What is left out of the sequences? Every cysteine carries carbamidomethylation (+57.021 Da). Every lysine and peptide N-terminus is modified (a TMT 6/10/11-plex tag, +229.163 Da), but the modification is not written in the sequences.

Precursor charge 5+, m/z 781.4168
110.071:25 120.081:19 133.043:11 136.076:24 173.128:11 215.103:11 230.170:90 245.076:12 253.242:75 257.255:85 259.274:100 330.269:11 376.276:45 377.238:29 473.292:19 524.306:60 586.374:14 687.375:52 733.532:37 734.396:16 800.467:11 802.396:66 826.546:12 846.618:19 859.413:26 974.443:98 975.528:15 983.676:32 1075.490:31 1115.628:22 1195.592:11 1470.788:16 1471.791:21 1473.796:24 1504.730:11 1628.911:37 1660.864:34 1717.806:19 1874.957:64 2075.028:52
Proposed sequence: FFYDGDTLKDVDAETVDELCQHLKK (almost certain, 99%)
Mods: only the fixed ones | Chemical formula: C164[13C]16H280N36[15N]4O53S | Bonds covered: 16 of 24 | From protein: Uncharacterized protein (MGAL_10B007154, A0A8B6E653) | Protein's organism: Mytilus galloprovincialis | Observed mass: 3902.048 Da | Order not shown by the fragments: L8-D10, V11-D12, A13-E14, T15-V16, E18-Q21
Matched peaks: Imm-H 110.071; Imm-F 120.081; Imm-C(cam) 133.043; Imm-Y 136.076; int. DV 215.103; intact tag 230.170; int. DE 245.076; y1 376.276; b1 377.238; int. KD 473.292; b2 524.306; int. LKD 586.374; b3 687.375; y2 733.532; b4 802.396; y3 846.618; b5 859.413; b6 974.443; y4 983.676; b7 1075.490; b17^2 1195.592; y9 1628.911; b10 1660.864; b12 1874.957; b14 2075.028

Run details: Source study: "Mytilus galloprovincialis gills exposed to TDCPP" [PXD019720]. The sample was sourced from Mytilus galloprovincialis. Sample details: run type: fraction series; material: gills; mixed conditions: control, solvent control (acetone) and TDCPP 10 µg/L at 7 and 28 days; extract: high pH reversed-phase peptide fraction; fraction: fraction 6. Peptides were produced with trypsin as the protease. For these measurements the instrument was LTQ Orbitrap Elite.